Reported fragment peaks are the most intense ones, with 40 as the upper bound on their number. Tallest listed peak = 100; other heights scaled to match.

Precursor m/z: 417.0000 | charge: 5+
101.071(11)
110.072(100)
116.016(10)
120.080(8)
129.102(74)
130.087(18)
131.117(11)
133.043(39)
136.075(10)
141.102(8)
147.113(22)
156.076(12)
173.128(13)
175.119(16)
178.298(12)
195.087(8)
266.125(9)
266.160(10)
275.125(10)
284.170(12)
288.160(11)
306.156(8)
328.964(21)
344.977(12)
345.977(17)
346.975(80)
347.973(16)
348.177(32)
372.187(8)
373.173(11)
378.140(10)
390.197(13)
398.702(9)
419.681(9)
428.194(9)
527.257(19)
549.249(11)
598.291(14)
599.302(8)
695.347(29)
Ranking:
1. EEHSSKVQTSLC(cam)PAHQDK (highly likely)
Mods: carbamidomethylation on C12; Calculated monoisotopic mass: 2079.9644 Da; Matched intensity: 56%; Protein match: Semenogelin-1 (SEMG1, P04279); Position in protein: 228-245; Protein's organism: Homo sapiens
Ion assignments:
101.071  imm. Q
110.072  imm. H
129.102  y1-H2O
130.087  y1-NH3
133.043  imm. C(cam)
147.113  y1
306.156  int PAH
348.177  y6^2
372.187  y3-H2O
373.173  y3-NH3
378.140  b3-H2O
390.197  y3
419.681  y7-NH3^2
428.194  y7^2
527.257  y4
598.291  y5
695.347  y6

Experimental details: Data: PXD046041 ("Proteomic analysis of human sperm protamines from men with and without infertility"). Sample species: Homo sapiens. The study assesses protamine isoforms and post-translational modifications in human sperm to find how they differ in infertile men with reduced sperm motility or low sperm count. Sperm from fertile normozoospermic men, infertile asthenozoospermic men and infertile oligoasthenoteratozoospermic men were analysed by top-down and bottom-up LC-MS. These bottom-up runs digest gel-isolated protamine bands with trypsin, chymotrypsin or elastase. The sample: material: sperm; extract: acid-extracted protamines, gel bands of protamine 1 and 2. The peptides come from proteins digested with trypsin. The instrument in this experiment was Orbitrap Fusion Lumos.